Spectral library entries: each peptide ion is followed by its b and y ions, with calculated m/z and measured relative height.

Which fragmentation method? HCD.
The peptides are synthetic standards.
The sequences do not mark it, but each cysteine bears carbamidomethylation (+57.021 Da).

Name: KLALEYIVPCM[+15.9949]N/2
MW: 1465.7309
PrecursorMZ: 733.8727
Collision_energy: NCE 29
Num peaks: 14
133.061 3 y(1)
242.186 1 b(2)
280.096 13 y(2)
313.223 1 b(3)
426.307 3 b(4)
440.127 10 y(3)
537.180 100 y(4)
555.350 6 b(5)
636.248 11 y(5)
718.413 8 b(6)
831.497 19 b(7)
930.566 58 b(8)
1027.619 1 b(9)
1187.649 2 b(10)

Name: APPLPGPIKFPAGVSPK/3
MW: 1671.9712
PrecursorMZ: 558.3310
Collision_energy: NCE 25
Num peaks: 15
147.113 2 y(1)
169.097 23 b(2)
244.166 4 y(2)
266.150 2 b(3)
328.192 3 y(7)++
379.234 3 b(4)
465.774 1 y(9)++
509.808 1 b(10)++
558.325 66 y(6)
570.842 1 y(11)++
647.880 41 y(13)++
655.377 5 y(7)
752.948 100 y(15)++
801.474 3 y(16)++
802.446 3 y(8)

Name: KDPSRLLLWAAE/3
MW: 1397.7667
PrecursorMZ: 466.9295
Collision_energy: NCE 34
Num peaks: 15
148.060 100 y(1)
219.098 34 y(2)
244.129 12 b(2)
290.135 1 y(3)
349.203 1 b(6)++
405.745 6 b(7)++
462.287 14 b(8)++
555.327 16 b(9)++
584.315 1 b(5)
590.846 27 b(10)++
626.364 4 b(11)++
810.483 3 b(7)
923.567 7 b(8)
1109.647 1 b(9)
1180.684 1 b(10)

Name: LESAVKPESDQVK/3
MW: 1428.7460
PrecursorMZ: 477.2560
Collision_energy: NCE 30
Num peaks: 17
147.113 20 y(1)
243.134 31 b(2)
246.181 4 y(2)
330.166 2 b(3)
374.240 6 y(3)
401.701 8 y(7)++
465.748 24 y(8)++
471.251 4 b(9)++
515.282 9 y(9)++
550.801 9 y(10)++
576.299 7 y(5)
594.317 100 y(11)++
658.838 42 y(12)++
705.341 4 y(6)
802.394 80 y(7)
930.489 12 y(8)
1029.557 3 y(9)